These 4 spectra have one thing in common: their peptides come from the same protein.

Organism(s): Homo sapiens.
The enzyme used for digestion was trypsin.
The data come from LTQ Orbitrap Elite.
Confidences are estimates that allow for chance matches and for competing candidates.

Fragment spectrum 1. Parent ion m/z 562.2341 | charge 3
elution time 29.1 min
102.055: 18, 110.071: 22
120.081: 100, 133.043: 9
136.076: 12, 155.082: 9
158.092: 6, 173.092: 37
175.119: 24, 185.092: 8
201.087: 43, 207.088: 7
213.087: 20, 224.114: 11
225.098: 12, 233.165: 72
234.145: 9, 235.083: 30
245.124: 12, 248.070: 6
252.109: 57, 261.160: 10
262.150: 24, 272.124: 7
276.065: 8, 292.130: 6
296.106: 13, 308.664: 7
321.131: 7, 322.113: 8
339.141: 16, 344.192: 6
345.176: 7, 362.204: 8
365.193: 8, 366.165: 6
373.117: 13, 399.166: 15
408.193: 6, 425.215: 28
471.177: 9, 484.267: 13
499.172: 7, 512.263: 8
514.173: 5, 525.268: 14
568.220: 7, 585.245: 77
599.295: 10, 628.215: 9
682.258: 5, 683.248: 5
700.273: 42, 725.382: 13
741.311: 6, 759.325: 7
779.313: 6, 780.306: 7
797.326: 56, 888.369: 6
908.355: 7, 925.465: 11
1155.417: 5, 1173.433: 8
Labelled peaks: 102.055 -> imm E, 110.071 -> imm H, 120.081 -> imm F, 133.043 -> imm C(cam), 136.076 -> imm Y, 158.092 -> y1-NH3, 175.119 -> y1, 185.092 -> internal-PN[+0.9840]-CO, 207.088 -> internal-HS-H2O, 213.087 -> internal-PN[+0.9840], 224.114 -> internal-NH-CO, 225.098 -> internal-HS, 233.165 -> a2, 245.124 -> y2-NH3, 248.070 -> internal-SC[+57.0215], 252.109 -> internal-NH, 261.160 -> b2, 262.150 -> y2, 276.065 -> internal-N[+0.9840]C[+57.0215], 321.131 -> internal-NHS-H2O, 339.141 -> internal-NHS, 365.193 -> internal-INH, 373.117 -> internal-PN[+0.9840]C[+57.0215], 399.166 -> y6^2, 408.193 -> y3-NH3, 425.215 -> y3, 484.267 -> a4, 499.172 -> internal-NHSC[+57.0215], 512.263 -> b4, 514.173 -> internal-HSC[+57.0215]E, 568.220 -> y4-NH3, 585.245 -> y4, 599.295 -> b5, 682.258 -> y5-H2O, 683.248 -> y5-NH3, 700.273 -> y5, 741.311 -> b6-H2O, 759.325 -> b6, 779.313 -> y6-H2O, 780.306 -> y6-NH3, 797.326 -> y6, 888.369 -> b7, 908.355 -> y7-H2O, 1155.417 -> y9-H2O, 1173.433 -> y9
Putative IDs:
  FINHSC[+57.0215]EPN[+0.9840]C[+57.0215]YSR [0.99]

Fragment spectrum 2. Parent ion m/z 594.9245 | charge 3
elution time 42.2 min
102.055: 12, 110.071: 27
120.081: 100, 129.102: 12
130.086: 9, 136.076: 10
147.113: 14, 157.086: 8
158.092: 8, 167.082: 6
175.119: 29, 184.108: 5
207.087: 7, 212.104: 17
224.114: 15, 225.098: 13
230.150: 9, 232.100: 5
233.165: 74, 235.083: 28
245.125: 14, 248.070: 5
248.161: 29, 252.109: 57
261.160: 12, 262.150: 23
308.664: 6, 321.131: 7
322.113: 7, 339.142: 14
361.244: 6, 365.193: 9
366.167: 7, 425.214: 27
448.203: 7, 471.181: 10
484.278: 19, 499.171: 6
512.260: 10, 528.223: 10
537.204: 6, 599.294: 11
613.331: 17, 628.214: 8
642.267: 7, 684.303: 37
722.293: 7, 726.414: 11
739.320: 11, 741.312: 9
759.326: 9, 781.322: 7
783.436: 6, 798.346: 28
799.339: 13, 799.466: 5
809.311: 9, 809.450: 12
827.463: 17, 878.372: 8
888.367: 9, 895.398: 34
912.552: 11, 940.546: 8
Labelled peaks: 102.055 -> imm E, 110.071 -> imm H, 120.081 -> imm F, 136.076 -> imm Y, 233.165 -> a2, 261.160 -> b2, 321.131 -> internal-NHS-H2O, 339.142 -> internal-NHS, 365.193 -> internal-INH, 448.203 -> y7^2, 499.171 -> internal-NHSC[+57.0215], 512.260 -> b4, 599.294 -> b5, 684.303 -> y5, 741.312 -> b6-H2O, 759.326 -> b6, 781.322 -> y6-NH3, 798.346 -> y6, 878.372 -> y7-NH3, 888.367 -> b7, 895.398 -> y7
Putative IDs:
  FINHSC[+57.0215]EPNC[+57.0215]YSRV [0.99]

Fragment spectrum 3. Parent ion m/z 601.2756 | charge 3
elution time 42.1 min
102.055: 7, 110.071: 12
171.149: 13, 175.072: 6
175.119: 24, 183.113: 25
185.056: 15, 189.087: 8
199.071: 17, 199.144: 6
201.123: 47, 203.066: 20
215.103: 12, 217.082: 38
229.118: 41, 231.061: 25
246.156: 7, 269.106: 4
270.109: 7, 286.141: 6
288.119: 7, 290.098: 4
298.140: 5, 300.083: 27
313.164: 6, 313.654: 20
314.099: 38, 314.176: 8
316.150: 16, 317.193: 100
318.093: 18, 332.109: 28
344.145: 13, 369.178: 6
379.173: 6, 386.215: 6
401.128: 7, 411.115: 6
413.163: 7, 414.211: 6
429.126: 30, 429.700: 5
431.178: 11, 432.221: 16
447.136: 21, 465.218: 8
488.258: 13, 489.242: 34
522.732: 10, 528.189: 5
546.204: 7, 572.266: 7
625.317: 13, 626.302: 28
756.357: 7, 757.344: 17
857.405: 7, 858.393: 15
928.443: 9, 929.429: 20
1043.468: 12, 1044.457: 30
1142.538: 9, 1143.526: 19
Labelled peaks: 102.055 -> imm E, 110.071 -> imm H, 171.149 -> internal-VV-CO, 175.072 -> internal-DS-CO, 175.119 -> y1, 185.056 -> internal-DS-H2O, 189.087 -> internal-SE-CO, 199.071 -> internal-SE-H2O, 199.144 -> internal-VV, 201.123 -> a2, 203.066 -> internal-DS, 215.103 -> internal-VD, 217.082 -> internal-SE, 229.118 -> b2, 231.061 -> internal-DD, 246.156 -> y2, 269.106 -> internal-MH, 270.109 -> internal-DAT-H2O, 286.141 -> internal-VDA, 288.119 -> internal-DAT, 300.083 -> internal-DDS-H2O, 313.654 -> y6^2, 314.099 -> internal-DSE-H2O, 316.150 -> a3, 317.193 -> y3, 318.093 -> internal-DDS, 332.109 -> internal-DSE, 344.145 -> b3, 379.173 -> y7^2, 413.163 -> b4-H2O, 414.211 -> y4-H2O, 429.700 -> y8^2, 431.178 -> b4, 432.221 -> y4, 447.136 -> internal-DDSE, 465.218 -> y9^2, 489.242 -> y5, 522.732 -> y10^2, 572.266 -> y11^2, 626.302 -> y6, 757.344 -> y7, 858.393 -> y8, 929.429 -> y9, 1044.457 -> y10, 1143.526 -> y11
Putative IDs:
  IDDSEVVDATMHGN[+0.9840]AAR [0.99]

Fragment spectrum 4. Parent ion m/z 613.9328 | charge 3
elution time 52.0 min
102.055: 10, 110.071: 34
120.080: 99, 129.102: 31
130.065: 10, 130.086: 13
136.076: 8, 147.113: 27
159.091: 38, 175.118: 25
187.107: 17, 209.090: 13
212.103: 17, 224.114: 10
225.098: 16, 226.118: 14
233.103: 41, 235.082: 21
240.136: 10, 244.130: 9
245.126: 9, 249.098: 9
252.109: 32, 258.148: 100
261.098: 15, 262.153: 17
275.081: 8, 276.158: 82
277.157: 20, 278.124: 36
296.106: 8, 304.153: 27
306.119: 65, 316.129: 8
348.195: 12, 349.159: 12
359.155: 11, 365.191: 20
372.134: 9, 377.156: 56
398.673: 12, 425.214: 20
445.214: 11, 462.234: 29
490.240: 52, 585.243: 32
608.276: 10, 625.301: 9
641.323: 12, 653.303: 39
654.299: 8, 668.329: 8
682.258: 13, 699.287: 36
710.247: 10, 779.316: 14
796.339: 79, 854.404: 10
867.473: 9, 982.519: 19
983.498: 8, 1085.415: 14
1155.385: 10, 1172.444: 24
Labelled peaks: 102.055 -> imm E, 110.071 -> imm H, 120.080 -> imm F, 136.076 -> imm Y, 175.118 -> y1, 245.126 -> y2-NH3, 262.153 -> y2, 365.191 -> internal-INH, 372.134 -> internal-PNC[+57.0215], 398.673 -> y6^2, 425.214 -> y3, 585.243 -> y4, 682.258 -> y5-NH3, 699.287 -> y5, 779.316 -> y6-NH3, 796.339 -> y6, 1085.415 -> y8, 1172.444 -> y9
Putative IDs:
  RFINHSC[+57.0215]EPNC[+57.0215]YSR [0.90]

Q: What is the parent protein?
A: Histone-lysine N-methyltransferase 2A (KMT2A, Q03164).